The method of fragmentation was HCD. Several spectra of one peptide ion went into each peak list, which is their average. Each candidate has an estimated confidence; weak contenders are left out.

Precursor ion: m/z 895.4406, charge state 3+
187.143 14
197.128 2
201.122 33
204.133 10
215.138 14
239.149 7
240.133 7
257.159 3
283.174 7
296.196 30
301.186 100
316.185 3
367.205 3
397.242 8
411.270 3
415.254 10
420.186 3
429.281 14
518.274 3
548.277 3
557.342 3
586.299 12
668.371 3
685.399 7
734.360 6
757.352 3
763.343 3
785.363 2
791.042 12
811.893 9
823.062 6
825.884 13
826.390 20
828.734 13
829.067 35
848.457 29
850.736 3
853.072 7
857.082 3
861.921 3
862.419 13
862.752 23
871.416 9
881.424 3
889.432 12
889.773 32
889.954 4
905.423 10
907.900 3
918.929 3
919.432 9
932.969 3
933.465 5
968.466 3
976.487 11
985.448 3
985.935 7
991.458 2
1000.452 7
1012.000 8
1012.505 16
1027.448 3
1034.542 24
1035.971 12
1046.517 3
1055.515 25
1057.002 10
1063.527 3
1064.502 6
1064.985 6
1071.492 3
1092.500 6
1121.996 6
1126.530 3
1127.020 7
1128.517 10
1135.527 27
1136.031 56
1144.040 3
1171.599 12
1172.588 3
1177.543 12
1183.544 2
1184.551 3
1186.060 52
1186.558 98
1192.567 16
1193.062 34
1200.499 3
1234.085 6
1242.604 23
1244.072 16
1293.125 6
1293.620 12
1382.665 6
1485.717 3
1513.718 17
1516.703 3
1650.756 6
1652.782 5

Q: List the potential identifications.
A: VTITC[Carbamidomethyl]SASSRVGYMHWYQQKPGK
How sure: very high, 99%
Other possibilities: n/a

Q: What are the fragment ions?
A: 201.122 = b2 | 204.133 = y2 | 215.138 = y4^2+ | 257.159 = QK internal | 283.174 = y3-H2O | 296.196 = b3-H2O | 301.186 = y3 | 316.185 = TIT internal | 397.242 = b4-H2O | 411.270 = y4-H2O | 415.254 = b4 | 420.186 = YQQ internal | 429.281 = y4 | 548.277 = YQQK internal | 557.342 = y5 | 586.299 = y9^2+ | 668.371 = y6-NH3 | 685.399 = y6 | 757.352 = b14^2+ | 791.042 = y20^3+ | 825.884 = b15^2+ | 826.390 = b15^2+ iso1 | 828.734 = y21^3+ | 829.067 = y21^3+ iso1 | 848.457 = y7 | 862.419 = y22^3+ | 862.752 = y22^3+ iso1 | 889.432 = y14^2+ | 889.773 = prec-NH3^3+ | 918.929 = b16^2+ | 932.969 = y15^2+ | 933.465 = y15^2+ iso1 | 976.487 = y16^2+ | 991.458 = b17-H2O^2+ | 1000.452 = b17^2+ | 1012.000 = y17^2+ | 1012.505 = y17^2+ iso1 | 1034.542 = y8 | 1055.515 = y18^2+ | 1063.527 = b10 | 1064.502 = b18^2+ | 1064.985 = b18^2+ iso1 | 1126.530 = y19-H2O^2+ | 1127.020 = y19-NH3^2+ | 1128.517 = b19^2+ | 1135.527 = y19^2+ | 1136.031 = y19^2+ iso1 | 1171.599 = y9 | 1172.588 = y9 iso1 | 1177.543 = y20-NH3^2+ | 1183.544 = b20-H2O^2+ | 1186.060 = y20^2+ | 1186.558 = y20^2+ iso1 | 1192.567 = b20^2+ | 1193.062 = b20^2+ iso1 | 1234.085 = y21-NH3^2+ | 1242.604 = y21^2+ | 1293.125 = y22^2+ | 1293.620 = y22^2+ iso1 | 1382.665 = b13 | 1485.717 = a14 | 1513.718 = b14 | 1650.756 = b15